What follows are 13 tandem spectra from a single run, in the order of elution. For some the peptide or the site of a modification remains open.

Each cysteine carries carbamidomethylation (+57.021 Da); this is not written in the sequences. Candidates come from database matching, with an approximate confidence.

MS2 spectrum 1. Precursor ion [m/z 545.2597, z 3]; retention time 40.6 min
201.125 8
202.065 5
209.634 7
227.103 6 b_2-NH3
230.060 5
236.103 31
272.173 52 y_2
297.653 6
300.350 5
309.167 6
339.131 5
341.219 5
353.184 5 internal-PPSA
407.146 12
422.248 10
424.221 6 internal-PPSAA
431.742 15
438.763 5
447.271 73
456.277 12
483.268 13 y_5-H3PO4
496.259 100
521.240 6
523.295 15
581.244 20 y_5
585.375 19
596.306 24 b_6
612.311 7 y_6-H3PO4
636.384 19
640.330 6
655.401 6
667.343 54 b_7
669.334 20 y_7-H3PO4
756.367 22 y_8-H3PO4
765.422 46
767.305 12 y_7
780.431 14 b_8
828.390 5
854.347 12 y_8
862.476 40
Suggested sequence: KDPPSAALSGEGAT[Phospho]PR
ID confidence: probable, 90%
Chemical formula: C65H109N20O27P
Monoisotopic mass: 1632.7509 Da
Precursor mass error: +3.9 ppm
Explained intensity: 36%
Organism: Homo sapiens
Neutral mass: 1632.757 Da
Stretches of unproven order: K1-A6, G10-E11, G12-T14, P15-R16

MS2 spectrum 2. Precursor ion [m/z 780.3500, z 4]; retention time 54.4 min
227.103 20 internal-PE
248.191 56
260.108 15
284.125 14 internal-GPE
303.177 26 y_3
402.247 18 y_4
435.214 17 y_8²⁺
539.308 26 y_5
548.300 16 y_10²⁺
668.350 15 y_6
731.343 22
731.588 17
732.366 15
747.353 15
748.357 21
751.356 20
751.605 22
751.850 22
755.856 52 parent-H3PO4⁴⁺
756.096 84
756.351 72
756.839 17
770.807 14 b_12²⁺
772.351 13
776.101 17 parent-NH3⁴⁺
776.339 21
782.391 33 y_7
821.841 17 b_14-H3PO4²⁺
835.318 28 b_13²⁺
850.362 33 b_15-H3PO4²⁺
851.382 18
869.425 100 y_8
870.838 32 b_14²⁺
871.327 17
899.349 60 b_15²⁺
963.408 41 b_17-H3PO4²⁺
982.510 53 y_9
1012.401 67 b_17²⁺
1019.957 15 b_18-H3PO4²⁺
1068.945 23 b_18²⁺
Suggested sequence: REAEERDS[Phospho]TEQEEAGPEILSNEHVGAR
ID confidence: uncertain, 60%
Alternative assignments: REAEERDST[Phospho]EQEEAGPEILSNEHVGAR, outside chance, 30%
The fragments leave the site open.
Organism: Homo sapiens
Neutral mass: 3117.371 Da

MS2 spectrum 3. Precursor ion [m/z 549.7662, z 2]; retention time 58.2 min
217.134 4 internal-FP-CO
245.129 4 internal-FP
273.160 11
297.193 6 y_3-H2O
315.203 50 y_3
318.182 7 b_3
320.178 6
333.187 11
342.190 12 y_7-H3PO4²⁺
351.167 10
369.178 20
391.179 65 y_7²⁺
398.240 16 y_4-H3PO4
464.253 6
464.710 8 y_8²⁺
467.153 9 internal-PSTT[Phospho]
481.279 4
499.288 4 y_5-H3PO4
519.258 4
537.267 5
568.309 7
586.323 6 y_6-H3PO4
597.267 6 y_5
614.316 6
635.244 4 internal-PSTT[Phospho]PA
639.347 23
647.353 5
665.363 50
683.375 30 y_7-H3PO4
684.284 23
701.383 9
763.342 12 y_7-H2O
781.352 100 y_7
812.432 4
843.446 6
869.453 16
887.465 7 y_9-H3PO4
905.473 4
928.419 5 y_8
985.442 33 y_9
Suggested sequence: IGFPSTT[Phospho]PAK
ID confidence: probable, 90%
Alternative assignments: IGFPST[Phospho]TPAK, outside chance, 5%
The fragments leave the site open.
Chemical formula: C47H76N11O17P
Monoisotopic mass: 1097.5158 Da
Precursor mass error: +1.8 ppm
Explained intensity: 63%
Organism: Homo sapiens
Neutral mass: 1097.518 Da
Stretches of unproven order: P4-S5, T6-T7, P8-K10

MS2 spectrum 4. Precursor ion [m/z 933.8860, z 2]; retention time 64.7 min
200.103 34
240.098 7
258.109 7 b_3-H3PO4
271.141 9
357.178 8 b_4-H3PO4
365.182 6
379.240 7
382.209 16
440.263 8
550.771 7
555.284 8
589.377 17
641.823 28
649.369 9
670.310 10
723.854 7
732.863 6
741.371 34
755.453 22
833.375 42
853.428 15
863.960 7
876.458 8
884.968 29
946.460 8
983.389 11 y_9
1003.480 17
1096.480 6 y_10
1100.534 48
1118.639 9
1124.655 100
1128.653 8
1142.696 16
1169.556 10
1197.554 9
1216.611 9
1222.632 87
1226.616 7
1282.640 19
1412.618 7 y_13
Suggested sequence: S[Phospho]TSVTSQISNGSHMSYT
ID confidence: uncertain, 55%
Alternative assignments: STS[Phospho]VTSQISNGSHMSYT, outside chance, 20%; ST[Phospho]SVTSQISNGSHMSYT, outside chance, 10%
The fragments leave the site open.
Organism: Homo sapiens
Neutral mass: 1865.757 Da

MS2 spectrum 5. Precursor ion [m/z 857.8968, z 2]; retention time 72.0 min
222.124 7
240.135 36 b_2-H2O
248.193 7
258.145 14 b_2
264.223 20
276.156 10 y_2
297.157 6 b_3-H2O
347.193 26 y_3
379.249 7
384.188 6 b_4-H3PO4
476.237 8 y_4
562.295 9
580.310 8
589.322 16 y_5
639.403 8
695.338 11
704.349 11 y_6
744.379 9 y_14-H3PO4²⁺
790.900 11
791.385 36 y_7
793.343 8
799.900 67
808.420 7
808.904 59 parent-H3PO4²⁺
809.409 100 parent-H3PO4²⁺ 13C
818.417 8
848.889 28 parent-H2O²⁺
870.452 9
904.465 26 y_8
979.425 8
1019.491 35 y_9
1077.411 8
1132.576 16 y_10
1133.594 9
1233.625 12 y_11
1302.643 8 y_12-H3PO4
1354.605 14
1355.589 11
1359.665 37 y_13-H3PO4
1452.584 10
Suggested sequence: EKGS[Phospho]TLDLSDLEAEK
ID confidence: probable, 95%
Alternative assignments: EKGST[Phospho]LDLSDLEAEK, outside chance, 5%
The fragments leave the site open.
Chemical formula: C68H116N17O32P
Monoisotopic mass: 1713.7710 Da
Precursor mass error: +4.7 ppm
Explained intensity: 67%
Organism: Homo sapiens
Neutral mass: 1713.779 Da
Stretches of unproven order: E1-K2, G3-S4, E14-K15

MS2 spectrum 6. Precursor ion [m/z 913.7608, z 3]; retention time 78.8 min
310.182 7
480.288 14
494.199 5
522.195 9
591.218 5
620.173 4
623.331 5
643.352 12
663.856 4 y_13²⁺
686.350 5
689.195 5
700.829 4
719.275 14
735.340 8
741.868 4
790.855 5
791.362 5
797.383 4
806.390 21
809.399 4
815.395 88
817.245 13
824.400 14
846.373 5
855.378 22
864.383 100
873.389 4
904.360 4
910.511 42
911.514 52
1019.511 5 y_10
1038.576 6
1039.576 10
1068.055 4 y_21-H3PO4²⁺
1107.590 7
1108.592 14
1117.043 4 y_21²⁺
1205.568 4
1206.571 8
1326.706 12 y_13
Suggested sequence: GSTSSSPYVAASHT[Phospho]PPINGSDSILGTR
ID confidence: uncertain, 45%
Alternative assignments: GSTSSSPYVAAS[Phospho]HTPPINGSDSILGTR, outside chance, 10%
The fragments leave the site open.
Neutral mass: 2738.261 Da

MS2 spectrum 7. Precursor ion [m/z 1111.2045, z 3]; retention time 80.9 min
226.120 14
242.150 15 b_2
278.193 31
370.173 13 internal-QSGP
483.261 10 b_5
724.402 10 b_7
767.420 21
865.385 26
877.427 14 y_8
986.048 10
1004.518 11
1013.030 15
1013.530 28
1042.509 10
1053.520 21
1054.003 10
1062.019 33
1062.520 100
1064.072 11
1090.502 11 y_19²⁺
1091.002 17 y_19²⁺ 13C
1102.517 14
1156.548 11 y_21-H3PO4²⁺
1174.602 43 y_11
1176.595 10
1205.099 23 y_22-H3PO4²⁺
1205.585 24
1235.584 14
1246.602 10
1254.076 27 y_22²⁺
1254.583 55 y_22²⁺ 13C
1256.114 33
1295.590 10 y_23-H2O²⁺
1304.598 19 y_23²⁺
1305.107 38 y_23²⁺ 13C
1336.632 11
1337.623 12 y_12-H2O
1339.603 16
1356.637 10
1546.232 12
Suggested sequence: IQSGPQITPVMPENAERQT[Phospho]PTVVESAETNK
ID confidence: probable, 85%
Chemical formula: C137H228N39O53PS
Monoisotopic mass: 3330.5803 Da
Precursor mass error: +3.4 ppm
Explained intensity: 40%
Organism: Homo sapiens
Neutral mass: 3330.592 Da
Stretches of unproven order: I1-Q2, S3-P5, Q6-I7, P9-M11, P12-T19, P20-V22, V23-K30

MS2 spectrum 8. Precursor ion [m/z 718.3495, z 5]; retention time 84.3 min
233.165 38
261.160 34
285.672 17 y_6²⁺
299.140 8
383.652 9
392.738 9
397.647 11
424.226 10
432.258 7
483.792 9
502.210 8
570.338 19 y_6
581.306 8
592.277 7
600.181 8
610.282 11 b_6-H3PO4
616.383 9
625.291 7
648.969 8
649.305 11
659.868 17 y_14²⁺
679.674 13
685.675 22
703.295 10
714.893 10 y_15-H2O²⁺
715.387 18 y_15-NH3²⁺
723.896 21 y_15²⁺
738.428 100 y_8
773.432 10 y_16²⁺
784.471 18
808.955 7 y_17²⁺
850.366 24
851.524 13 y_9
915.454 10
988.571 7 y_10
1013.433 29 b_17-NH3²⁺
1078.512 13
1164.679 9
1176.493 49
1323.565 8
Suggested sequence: SS[Phospho]PQLDPLRKS[Phospho]PTM[Oxidation]EQAVQTASAHLPAPAAVGR
ID confidence: uncertain, 50%
Alternative assignments: S[Phospho]SPQLDPLRKS[Phospho]PTM[Oxidation]EQAVQTASAHLPAPAAVGR, outside chance, 25%; SS[Phospho]PQLDPLRKSPT[Phospho]M[Oxidation]EQAVQTASAHLPAPAAVGR, outside chance, 5%
The fragments leave the site open.
Neutral mass: 3586.711 Da

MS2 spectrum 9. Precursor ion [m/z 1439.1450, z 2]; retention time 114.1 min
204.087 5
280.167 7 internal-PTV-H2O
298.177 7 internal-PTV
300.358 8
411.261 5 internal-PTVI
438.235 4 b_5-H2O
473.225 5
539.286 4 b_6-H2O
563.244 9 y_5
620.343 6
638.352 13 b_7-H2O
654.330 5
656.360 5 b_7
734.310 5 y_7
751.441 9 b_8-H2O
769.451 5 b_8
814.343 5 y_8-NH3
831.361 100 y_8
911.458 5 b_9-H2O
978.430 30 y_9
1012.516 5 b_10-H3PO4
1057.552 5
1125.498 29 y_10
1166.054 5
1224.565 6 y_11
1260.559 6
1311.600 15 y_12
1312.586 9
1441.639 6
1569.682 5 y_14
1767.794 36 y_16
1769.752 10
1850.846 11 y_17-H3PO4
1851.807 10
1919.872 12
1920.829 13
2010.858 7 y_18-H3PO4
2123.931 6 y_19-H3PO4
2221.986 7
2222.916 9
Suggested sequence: SLGTPTVICT[Phospho]PTEESVFFPGNGESDR
ID confidence: probable, 90%
Chemical formula: C120H186N31O47PS
Monoisotopic mass: 2876.2576 Da
Precursor mass error: +6.2 ppm
Explained intensity: 74%
Organism: Homo sapiens
Neutral mass: 2876.275 Da
Stretches of unproven order: S1-V7, C9-T10, P11-T12, G20-N21, G22-R26

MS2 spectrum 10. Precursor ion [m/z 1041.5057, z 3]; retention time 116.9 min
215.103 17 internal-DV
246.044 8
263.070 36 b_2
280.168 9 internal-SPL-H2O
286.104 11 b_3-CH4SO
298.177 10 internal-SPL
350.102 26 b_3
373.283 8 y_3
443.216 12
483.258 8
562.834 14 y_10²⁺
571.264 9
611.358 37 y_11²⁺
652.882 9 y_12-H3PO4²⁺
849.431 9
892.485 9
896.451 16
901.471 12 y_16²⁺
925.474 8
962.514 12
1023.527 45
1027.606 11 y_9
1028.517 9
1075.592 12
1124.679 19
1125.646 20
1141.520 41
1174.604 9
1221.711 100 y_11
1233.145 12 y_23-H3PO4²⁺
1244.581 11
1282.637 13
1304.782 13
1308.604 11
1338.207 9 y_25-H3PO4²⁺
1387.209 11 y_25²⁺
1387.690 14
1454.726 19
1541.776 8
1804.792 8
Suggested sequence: DM[Oxidation]SPLSETEMALGKDVT[Phospho]PPPETEVVLIK
ID confidence: favoured, 80%
Alternative assignments: DM[Oxidation]SPLS[Phospho]ETEMALGKDVTPPPETEVVLIK, outside chance, 5%
The fragments leave the site open.
Organism: Homo sapiens
Neutral mass: 3121.495 Da

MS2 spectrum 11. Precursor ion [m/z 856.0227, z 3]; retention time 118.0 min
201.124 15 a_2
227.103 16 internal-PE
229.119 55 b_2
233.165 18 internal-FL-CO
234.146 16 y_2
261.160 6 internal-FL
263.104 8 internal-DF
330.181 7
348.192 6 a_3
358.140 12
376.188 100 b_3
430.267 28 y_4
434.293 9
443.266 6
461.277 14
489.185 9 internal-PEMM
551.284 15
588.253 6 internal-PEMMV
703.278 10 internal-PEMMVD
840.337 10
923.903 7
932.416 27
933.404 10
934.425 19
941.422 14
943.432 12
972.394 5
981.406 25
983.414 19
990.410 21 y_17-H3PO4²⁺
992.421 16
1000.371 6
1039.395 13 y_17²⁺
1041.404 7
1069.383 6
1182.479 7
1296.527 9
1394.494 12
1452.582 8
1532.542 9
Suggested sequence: LDFLPEMMVDHCS[Phospho]LNSS[Phospho]PVSK
ID confidence: uncertain, 45%
Alternative assignments: LDFLPEMMVDHCSLNS[Phospho]S[Phospho]PVSK, outside chance, 30%; LDFLPEMMVDHCS[Phospho]LNS[Phospho]SPVSK, outside chance, 15%
The fragments leave the site open.
Organism: Homo sapiens
Neutral mass: 2565.046 Da

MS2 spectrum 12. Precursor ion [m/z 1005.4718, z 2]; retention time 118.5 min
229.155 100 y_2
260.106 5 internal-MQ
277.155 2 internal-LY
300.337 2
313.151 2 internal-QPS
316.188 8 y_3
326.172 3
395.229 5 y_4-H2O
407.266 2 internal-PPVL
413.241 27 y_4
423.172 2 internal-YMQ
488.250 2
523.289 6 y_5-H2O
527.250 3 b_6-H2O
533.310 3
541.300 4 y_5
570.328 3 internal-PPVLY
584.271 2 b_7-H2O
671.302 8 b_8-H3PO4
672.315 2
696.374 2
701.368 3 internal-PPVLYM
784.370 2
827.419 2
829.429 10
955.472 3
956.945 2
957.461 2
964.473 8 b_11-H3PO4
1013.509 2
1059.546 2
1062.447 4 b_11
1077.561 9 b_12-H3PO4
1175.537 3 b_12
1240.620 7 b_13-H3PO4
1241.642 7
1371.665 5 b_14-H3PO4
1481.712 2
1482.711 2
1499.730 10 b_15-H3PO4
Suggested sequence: SPSSSVGS[Phospho]PPVLYMQPSPL
ID confidence: uncertain, 50%
Alternative assignments: S[Phospho]PSSSVGSPPVLYMQPSPL, outside chance, 20%; SPSSS[Phospho]VGSPPVLYMQPSPL, outside chance, 10%; SPSS[Phospho]SVGSPPVLYMQPSPL, outside chance, 5%
The fragments leave the site open.
Organism: Homo sapiens
Neutral mass: 2008.929 Da

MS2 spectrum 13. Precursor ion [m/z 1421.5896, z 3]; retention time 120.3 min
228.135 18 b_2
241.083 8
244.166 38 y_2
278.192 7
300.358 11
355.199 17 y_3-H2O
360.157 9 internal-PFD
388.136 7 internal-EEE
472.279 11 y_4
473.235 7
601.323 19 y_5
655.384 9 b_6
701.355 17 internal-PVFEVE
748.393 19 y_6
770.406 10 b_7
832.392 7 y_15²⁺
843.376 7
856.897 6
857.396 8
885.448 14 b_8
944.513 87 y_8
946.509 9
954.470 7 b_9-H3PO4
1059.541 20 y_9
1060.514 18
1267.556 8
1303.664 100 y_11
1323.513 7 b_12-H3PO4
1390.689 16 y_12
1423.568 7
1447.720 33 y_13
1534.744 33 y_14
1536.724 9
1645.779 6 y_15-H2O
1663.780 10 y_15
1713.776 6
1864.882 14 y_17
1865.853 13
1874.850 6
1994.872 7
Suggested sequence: LNLGKEDDS[Phospho]S[Phospho]SDSFENLEEESNESGSPFDPVFEVEPK
ID confidence: outside chance, 30%
Alternative assignments: LNLGKEDDS[Phospho]SS[Phospho]DSFENLEEESNESGSPFDPVFEVEPK, outside chance, 25%; LNLGKEDDSS[Phospho]S[Phospho]DSFENLEEESNESGSPFDPVFEVEPK, outside chance, 15%; LNLGKEDDS[Phospho]SSDS[Phospho]FENLEEESNESGSPFDPVFEVEPK, outside chance, 10%
The fragments leave the site open.
Organism: Homo sapiens
Neutral mass: 4261.747 Da

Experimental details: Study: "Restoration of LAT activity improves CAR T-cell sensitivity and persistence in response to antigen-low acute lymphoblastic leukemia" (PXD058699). Sample organism: Homo sapiens. Experimental condition: strain: Jurkat (CD22BBz CAR clone) co-incubated with NALM6; material: cells; time: 15 min co-incubation; extract: phosphopeptides (TiO2 and Fe-NTA enrichment); fraction: high pH fraction 11. The proteins underwent trypsin digestion. The instrument in this experiment was Q Exactive HF-X; ions were fragmented by HCD.